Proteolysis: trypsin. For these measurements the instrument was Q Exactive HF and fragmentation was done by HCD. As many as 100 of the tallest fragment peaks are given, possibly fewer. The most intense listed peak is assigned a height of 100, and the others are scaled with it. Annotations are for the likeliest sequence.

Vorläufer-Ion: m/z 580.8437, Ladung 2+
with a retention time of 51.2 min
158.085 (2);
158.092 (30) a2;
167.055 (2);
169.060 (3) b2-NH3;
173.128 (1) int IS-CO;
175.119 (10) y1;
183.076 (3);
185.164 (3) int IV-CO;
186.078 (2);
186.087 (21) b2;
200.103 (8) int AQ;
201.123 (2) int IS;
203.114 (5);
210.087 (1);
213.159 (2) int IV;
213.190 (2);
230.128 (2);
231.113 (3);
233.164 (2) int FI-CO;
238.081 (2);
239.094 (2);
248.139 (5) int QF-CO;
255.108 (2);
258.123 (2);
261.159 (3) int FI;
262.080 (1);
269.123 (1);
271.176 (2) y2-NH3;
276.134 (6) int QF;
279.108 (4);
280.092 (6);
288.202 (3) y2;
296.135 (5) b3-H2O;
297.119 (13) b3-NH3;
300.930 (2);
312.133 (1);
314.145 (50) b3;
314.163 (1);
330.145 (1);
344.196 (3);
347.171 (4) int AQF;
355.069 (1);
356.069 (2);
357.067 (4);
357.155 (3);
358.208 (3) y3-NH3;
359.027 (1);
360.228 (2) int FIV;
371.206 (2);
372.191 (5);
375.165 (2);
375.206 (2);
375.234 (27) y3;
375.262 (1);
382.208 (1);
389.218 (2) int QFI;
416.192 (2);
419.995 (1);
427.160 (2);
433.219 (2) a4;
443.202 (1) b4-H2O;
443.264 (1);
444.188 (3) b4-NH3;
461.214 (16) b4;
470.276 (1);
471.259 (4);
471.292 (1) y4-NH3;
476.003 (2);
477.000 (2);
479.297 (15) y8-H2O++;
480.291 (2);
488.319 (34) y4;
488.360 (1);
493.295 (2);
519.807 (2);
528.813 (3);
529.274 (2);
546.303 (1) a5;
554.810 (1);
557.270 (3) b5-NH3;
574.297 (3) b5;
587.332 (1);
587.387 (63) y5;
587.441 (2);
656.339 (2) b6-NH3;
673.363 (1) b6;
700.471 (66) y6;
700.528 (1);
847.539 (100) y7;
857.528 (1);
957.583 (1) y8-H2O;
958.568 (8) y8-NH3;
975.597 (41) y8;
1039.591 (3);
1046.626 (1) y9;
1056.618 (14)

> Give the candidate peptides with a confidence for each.
NAQFIVISLR
Conf.: 0.99